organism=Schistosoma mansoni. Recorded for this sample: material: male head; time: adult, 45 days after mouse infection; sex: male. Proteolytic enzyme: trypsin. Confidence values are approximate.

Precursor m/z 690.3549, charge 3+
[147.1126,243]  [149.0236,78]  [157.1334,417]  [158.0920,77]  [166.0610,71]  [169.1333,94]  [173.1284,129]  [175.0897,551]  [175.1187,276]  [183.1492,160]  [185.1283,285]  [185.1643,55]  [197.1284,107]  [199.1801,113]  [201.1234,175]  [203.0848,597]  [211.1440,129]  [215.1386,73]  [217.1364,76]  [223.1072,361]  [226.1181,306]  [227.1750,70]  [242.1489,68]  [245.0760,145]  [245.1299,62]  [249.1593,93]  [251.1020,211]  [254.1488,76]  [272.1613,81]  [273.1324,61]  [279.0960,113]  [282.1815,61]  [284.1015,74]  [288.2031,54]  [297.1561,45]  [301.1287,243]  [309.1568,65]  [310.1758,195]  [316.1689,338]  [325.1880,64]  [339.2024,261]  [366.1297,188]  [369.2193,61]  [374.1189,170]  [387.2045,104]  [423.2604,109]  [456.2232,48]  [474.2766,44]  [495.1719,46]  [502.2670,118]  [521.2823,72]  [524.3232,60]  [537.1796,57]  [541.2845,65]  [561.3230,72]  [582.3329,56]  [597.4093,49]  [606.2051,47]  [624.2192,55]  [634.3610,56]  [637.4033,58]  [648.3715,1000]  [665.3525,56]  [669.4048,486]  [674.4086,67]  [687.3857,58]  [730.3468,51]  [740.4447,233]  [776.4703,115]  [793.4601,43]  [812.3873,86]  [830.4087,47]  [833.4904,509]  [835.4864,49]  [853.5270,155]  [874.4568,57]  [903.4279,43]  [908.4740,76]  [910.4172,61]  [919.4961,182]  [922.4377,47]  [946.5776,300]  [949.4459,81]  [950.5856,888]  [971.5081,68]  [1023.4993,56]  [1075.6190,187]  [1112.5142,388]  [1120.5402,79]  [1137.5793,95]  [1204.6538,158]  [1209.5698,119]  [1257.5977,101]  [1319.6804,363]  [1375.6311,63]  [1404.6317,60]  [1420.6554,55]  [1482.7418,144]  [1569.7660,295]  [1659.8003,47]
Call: AMLAISYDEELGKPQLYK
Estimated probability: 99%
PTMs: none
Precursor mass error: -5.9 ppm
Cleavages seen: 15 of 17
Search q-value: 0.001
Protein match: Proteasome subunit alpha type-6 (A0A3Q0KVA6)
Protein positions: 138-155
Species: Schistosoma mansoni
Order not shown by the fragments: A1-M2, P14-Q15
Labelled peaks: 147.11 is y1; 310.18 is y2; 423.26 is y3; 648.37 is y5; 776.47 is y6; 833.49 is y7; 946.58 is y8; 1075.62 is y9; 1204.65 is y10; 1319.68 is y11; 1482.74 is y12; 1569.77 is y13; 203.08 is b2; 316.17 is b3; 387.20 is b4; 175.09 is a2; 254.15 is int(AIS-H2O); 272.16 is int(AIS); 339.20 is int(PQL); 366.13 is int(SYD); 374.12 is int(DEE); 495.17 is int(SYDE); 502.27 is int(PQLY); 537.18 is int(YDEE)